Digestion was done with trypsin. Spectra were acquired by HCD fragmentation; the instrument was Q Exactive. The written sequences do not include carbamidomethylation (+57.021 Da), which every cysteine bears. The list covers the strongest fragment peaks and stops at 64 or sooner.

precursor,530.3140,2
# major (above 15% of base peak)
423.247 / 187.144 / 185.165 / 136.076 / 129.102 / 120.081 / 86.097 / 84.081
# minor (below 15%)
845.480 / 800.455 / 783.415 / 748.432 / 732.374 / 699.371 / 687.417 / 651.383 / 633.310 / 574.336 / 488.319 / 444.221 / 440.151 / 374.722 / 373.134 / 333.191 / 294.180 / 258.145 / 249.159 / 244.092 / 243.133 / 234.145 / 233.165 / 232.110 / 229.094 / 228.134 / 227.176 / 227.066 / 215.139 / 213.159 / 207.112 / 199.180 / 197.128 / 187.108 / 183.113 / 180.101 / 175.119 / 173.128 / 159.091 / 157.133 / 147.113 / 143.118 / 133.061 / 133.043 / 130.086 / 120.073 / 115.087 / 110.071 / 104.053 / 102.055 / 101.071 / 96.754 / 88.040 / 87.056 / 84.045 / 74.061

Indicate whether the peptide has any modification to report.
None to report.

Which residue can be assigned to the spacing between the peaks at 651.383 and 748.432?
The difference is 97.049, which corresponds to proline (P), residue mass 97.053.

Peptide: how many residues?
9 residues long.

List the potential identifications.
#1 TLPPYLISR 95%

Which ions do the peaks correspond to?
a1 (74.061) | imm(L/I) (86.097) | imm(Y) (136.076) | y1 (175.119) | a2 (187.144) | b2-H2O (197.128) | internal LI-CO (199.180) | b2 (215.139) | internal LI (227.176) | b3-H2O (294.180) | y6++ (374.722) | y7++ (423.247) | y4 (488.319) | y5 (651.383) | y6 (748.432) | y7 (845.480)

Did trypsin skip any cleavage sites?
None.

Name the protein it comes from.
Cubilin (TRIADDRAFT_53561, B3RPJ1, Trichoplax adhaerens), residues 1119 to 1127.

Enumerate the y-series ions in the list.
y1, y4, y5, y6 and y7.

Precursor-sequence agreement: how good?
Theoretical m/z = 530.3135, thus error = +1.0 ppm.